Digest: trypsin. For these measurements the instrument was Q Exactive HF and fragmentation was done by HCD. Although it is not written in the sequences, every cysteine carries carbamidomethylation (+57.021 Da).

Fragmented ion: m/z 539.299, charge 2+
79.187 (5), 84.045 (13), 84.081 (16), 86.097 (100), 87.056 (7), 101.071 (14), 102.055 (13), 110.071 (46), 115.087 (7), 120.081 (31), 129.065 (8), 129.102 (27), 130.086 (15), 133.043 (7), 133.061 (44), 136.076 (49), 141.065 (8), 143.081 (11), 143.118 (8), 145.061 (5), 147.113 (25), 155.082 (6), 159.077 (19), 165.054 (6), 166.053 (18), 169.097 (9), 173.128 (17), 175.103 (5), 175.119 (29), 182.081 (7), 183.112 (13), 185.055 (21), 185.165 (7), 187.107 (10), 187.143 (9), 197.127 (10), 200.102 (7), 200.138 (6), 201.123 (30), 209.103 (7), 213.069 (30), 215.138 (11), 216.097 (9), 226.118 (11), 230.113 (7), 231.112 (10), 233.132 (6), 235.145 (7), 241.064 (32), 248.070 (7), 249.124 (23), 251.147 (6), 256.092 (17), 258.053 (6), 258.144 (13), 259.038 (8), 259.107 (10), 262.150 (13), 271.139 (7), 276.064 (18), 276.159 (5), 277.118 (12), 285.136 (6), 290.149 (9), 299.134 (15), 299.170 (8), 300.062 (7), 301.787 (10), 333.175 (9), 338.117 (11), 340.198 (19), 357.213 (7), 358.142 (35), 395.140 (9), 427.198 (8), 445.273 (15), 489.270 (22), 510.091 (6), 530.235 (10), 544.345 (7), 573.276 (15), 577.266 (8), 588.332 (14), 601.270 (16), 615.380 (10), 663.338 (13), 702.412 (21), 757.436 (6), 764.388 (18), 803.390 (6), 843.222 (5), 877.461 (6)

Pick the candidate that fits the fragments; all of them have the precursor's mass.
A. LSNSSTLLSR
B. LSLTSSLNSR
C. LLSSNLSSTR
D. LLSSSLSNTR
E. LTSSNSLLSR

(B)
Ion matches (b and y): 4 for A, 8 for B, 2 for C, 2 for D and 3 for E.

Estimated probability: 0.95
Interpreted peaks: y1 = 175.119; y2 = 262.150; y4 = 489.270; y6 = 663.338; y7 = 764.388; y8 = 877.461; b2 = 201.123; b7 = 702.412; b2-H2O = 183.112; a2 = 173.128; imm L/I = 86.097; imm N = 87.056